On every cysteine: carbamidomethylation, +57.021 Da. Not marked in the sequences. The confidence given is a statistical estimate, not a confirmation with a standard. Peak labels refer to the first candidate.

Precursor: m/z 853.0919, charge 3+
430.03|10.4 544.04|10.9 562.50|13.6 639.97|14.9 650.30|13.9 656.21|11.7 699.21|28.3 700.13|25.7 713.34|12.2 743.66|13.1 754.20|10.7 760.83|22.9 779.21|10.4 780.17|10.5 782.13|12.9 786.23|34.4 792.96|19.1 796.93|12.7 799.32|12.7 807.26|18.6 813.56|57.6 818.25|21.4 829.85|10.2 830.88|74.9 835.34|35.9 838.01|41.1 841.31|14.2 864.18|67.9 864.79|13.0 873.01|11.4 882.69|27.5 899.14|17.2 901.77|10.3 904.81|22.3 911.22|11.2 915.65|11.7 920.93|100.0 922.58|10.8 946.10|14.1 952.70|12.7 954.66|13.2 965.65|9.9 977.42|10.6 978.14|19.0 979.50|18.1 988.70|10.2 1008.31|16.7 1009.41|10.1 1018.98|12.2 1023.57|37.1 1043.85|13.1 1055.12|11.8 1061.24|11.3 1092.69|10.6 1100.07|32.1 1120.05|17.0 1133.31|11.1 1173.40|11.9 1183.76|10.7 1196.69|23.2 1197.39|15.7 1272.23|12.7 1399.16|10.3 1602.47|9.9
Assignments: 713.34 = y(7); 954.66 = y(10) +AVA; 920.93 = y(19)²⁺; 978.14 = y(20)²⁺ +N; 1197.39 = y(23)²⁺ +CMF; 1602.47 = b(14); 922.58 = b(17)²⁺ +AVA; 699.21 = b(5)-NH3; 792.96 = b(14)-H2O²⁺; 1055.12 = b(20)-H2O²⁺
Proposed sequence: YCMFNDDIQGTASVAVAGILAALR as its M+1 isotope
Certainty: doubtful, 25%
Close rivals: something else (leaning, 75%)

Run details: Digestion of the proteins employed trypsin. Fragmentation was carried out by CID. MS2 resolution: low (0.5 m/z tolerance).